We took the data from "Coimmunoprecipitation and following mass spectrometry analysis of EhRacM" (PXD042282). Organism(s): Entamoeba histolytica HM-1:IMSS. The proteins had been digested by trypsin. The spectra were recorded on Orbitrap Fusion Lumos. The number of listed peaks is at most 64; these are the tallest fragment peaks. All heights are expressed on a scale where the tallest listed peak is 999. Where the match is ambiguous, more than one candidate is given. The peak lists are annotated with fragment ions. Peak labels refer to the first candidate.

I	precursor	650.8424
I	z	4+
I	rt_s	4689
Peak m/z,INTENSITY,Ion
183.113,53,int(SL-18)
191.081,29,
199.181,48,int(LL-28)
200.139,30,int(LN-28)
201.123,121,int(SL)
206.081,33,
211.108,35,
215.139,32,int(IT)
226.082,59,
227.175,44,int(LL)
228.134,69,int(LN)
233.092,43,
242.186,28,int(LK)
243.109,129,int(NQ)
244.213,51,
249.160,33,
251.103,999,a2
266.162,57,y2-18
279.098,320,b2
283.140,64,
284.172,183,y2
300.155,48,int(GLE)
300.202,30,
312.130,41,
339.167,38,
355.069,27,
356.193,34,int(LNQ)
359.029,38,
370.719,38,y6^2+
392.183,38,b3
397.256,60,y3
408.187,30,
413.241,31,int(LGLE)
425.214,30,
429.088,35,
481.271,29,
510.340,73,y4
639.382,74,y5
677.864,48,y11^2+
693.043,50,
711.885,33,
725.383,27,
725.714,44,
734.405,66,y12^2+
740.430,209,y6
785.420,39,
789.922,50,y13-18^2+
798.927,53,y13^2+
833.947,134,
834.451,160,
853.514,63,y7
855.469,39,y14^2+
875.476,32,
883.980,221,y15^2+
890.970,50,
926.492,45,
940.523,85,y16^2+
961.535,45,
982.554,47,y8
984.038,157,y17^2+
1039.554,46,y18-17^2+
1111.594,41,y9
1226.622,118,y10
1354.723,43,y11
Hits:
#1 DYLNQSLGLELKDEEITELLHK	0.99
Modified residues: none | Calculated monoisotopic mass: 2599.3381 Da | Cleavages seen: 18 of 21 | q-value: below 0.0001 | Source protein: phenylalanine--tRNA ligase (EHI_002130, C4M828) | Taxon: Entamoeba histolytica | Order taken from the database: D1-Y2, N4-Q5, H21-K22